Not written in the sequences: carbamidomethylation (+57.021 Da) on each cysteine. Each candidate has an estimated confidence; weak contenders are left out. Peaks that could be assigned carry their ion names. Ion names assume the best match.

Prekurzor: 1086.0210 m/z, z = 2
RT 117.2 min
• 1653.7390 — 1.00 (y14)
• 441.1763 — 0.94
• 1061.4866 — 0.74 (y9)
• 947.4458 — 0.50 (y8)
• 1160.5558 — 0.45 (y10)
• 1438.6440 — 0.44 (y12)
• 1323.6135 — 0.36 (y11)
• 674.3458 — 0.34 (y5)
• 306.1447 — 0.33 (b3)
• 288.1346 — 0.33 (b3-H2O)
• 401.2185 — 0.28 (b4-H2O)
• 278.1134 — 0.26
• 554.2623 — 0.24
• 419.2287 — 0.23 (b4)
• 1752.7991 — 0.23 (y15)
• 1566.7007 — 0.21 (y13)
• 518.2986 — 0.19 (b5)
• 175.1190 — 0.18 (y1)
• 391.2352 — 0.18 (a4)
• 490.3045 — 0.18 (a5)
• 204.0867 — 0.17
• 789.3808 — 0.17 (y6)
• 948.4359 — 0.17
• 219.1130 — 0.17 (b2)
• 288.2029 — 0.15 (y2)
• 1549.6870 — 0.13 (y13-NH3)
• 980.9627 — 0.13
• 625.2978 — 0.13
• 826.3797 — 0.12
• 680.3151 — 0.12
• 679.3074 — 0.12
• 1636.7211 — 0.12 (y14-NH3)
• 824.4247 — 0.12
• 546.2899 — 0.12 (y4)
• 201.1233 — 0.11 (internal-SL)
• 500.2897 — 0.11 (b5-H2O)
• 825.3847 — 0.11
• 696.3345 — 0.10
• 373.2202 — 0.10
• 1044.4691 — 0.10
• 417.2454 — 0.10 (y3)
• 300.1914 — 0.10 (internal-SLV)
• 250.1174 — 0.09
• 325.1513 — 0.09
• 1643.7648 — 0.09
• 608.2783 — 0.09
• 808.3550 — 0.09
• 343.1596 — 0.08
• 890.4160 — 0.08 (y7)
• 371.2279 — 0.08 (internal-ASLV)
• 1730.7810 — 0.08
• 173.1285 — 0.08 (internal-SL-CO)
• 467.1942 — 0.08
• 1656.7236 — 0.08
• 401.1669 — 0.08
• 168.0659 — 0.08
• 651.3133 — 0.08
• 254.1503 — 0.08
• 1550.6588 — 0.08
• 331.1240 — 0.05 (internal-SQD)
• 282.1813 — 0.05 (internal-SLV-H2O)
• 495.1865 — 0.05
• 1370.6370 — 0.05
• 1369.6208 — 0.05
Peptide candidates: {"FASLVSQDYVNGTDQEEIR": 0.99}
Modifications: none
Formula: C93H143N25O35
Error: +4.4 ppm
Share of listed intensity explained: 65%
Cleavages seen: 17 of 18
From protein: Mediator of RNA polymerase II transcription subunit 28 (MED28, Q9H204)
Taxon: Homo sapiens
Measured neutral mass: 2170.027 Da

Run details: Sample from Homo sapiens. Method used for fragmentation: HCD.